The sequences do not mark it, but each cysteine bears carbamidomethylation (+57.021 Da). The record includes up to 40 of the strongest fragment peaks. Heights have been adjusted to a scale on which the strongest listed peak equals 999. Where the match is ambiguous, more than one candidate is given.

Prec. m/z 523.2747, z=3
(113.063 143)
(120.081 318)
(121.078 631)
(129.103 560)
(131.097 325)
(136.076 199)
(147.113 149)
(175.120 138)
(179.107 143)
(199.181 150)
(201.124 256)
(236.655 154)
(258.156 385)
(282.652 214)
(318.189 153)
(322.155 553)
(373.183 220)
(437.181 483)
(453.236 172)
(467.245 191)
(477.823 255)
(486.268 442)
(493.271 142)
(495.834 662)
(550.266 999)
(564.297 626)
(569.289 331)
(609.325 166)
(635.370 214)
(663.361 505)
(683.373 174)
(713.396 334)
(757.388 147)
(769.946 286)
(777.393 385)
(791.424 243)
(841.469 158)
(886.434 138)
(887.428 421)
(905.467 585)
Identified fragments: y1 = 175.120; y2 = 322.155; y3 = 437.181; y4 = 550.266; y6 = 777.393; b4 = 564.297; b4^2 = 282.652; b5 = 663.361; b6 = 791.424; b7 = 905.467; b7^2 = 453.236; y2-CH4SO = 258.156; y3-CH4SO = 373.183; y4-CH4SO = 486.268; y6-CH4SO = 713.396; b7-CH4SO = 841.469; a5 = 635.370; immonium F = 120.081
Match: LRFM[+15.9949]VQNIIDM[+15.9949]R
Posterior probability: 0.99
Other candidates: -
Monoisotopic mass: 1566.8011 Da
Error: +0.8 ppm
Source protein: Eukaryotic translation initiation factor isoform 4G-1 (EIF(ISO)4G1, Q93ZT6)
Residues: 427-438
Measured neutral mass: 1566.802 Da
Residues whose order the peaks leave open: L1-M4

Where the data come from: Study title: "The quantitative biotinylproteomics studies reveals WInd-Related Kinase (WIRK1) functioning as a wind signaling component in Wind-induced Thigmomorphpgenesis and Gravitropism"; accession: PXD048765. organism=Arabidopsis thaliana. Arabidopsis transgenic plants expressing TurboID alone or fused to MKK1 or MKK2 were grown with biotin and estradiol, given a short wind treatment, and analysed by proximity-labeling biotinylproteomics with 15N/14N metabolic labeling. The aim was to find proteins near MKK1 and MKK2 in wind force signaling. The sample: material: aerial parts; treatment: wind 4 m/s for 5 min; genotype: MKK2-TurboID transgenic. Spectra from Orbitrap Fusion Lumos.